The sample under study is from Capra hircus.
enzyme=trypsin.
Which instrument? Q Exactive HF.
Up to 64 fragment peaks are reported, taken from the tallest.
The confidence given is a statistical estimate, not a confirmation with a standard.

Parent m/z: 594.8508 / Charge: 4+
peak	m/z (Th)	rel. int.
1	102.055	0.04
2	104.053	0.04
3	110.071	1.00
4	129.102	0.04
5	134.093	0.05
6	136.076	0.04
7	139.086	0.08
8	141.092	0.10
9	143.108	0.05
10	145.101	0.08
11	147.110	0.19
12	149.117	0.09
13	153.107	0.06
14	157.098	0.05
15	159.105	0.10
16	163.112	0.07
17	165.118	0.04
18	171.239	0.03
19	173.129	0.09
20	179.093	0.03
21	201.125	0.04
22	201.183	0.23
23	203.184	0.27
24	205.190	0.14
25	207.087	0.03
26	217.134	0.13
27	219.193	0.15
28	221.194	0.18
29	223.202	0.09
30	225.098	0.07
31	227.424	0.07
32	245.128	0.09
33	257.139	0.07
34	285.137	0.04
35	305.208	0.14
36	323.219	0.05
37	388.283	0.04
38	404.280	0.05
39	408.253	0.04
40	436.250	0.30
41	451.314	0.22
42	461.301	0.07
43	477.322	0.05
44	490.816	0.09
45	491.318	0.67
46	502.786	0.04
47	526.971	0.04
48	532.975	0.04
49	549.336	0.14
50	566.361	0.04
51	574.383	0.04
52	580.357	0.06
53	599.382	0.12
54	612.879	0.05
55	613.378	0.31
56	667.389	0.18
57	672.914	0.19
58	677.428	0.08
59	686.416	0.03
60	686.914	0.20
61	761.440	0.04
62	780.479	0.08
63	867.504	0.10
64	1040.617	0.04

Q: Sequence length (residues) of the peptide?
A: 12 residues in total.

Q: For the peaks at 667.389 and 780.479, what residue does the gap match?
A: gap=113.090; residue=leucine or isoleucine (L/I); residue mass=113.084

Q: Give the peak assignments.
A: 451.314 is y1 | 580.357 is y2 | 667.389 is y3 | 780.479 is y4 | 867.504 is y5 | 502.786 is y6(2+) | 436.250 is b1 | 549.336 is b2 | 491.318 is b3(2+) | 613.378 is b5(2+) | 686.914 is b6(2+) | 532.975 is b8(3+) | 408.253 is a1 | 207.087 is int HS-H2O | 217.134 is int PF-CO | 225.098 is int HS | 245.128 is int PF | 677.428 is int K[iTRAQ8plex]PF | 102.055 is Imm-E | 104.053 is Imm-M | 110.071 is Imm-H

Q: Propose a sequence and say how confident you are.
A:
- [iTRAQ8plex]-MIK[iTRAQ8plex]PFFHSLSEK[iTRAQ8plex] [99%]

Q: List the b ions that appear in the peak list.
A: b1, b2, b3, b5, b6 and b8.

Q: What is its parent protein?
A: Thioredoxin (TXN, A0A452EGP3), residues 37 to 48; the same sequence is also encoded elsewhere (other genes: 1).

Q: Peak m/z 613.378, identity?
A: Peak m/z 613.378 -> b5(2+): the first 5 residues (MIKPF), charge 2+.

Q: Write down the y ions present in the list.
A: y1, y2, y3, y4, y5 and y6.